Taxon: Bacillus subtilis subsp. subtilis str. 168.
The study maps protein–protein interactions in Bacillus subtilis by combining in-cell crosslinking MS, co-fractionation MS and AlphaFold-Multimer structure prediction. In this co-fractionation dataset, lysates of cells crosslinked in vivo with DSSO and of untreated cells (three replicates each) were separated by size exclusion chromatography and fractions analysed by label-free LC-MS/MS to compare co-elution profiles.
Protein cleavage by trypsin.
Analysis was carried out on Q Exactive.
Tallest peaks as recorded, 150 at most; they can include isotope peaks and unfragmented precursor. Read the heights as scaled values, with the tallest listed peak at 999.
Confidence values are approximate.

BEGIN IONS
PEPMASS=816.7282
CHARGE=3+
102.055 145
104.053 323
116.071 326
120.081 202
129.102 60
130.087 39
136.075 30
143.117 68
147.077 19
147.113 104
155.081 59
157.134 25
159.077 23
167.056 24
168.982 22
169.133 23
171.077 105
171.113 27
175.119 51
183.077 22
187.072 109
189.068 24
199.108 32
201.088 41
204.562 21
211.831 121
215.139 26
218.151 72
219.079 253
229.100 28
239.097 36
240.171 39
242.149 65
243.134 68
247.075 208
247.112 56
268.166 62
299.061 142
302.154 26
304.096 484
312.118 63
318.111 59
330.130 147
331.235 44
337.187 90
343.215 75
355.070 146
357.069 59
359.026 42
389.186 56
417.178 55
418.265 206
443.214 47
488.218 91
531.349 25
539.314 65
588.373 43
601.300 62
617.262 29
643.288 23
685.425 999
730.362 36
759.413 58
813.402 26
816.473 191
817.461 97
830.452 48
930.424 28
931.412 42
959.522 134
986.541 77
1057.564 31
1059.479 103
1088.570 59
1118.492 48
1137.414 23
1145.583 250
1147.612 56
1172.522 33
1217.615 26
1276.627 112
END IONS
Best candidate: DMGIALEEAELMGEE[+14.0157]MPGLSLAK - 85%; or another sequence or form - 15%
Modified residues: methylation on E15 | Formula: C104H174N24O37S3 | Monoisotopic mass: 2447.1634 Da | Mass error: -0.3 ppm | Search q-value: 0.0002 | Source protein: Uncharacterized oxidoreductase YkwC (ykwC, O34948) | Residues: 241-263 | Species: Bacillus subtilis | Precursor neutral mass: 2447.163 Da | Order not shown by the fragments: D1-M2, E7-A9, E15-M16
Peak annotations: y1 at 147.113, y2 at 218.151, y3 at 331.235, y4 at 418.265, y5 at 531.349, y6 at 588.373, y7 at 685.425, y7++ at 343.215, y9 at 959.522, y10 at 1088.570, y11 at 1145.583, y12 at 1276.627, b2 at 247.075, b3 at 304.096, b4 at 417.178, b5 at 488.218, b6 at 601.300, b9 at 930.424, b10 at 1059.479, y1-H2O at 129.102, y1-NH3 at 130.087, a2 at 219.079, a4 at 389.186, int(GI-CO) at 143.117, int(PG) at 155.081, int(GE-CO) at 159.077, int(GI) at 171.113, int(EA-H2O) at 183.077, int(GE) at 187.072, int(MG) at 189.068, int(EA) at 201.088, int(LE-CO) at 215.139, int(MP) at 229.100, int(GIA) at 242.149, int(LE) at 243.134, int(PGL) at 268.166, int(MGI) at 302.154, int(EEA-H2O) at 312.118, int(MGE) at 318.111, int(EEA) at 330.130, int(ALEE) at 443.214, immonium E at 102.055, immonium M at 104.053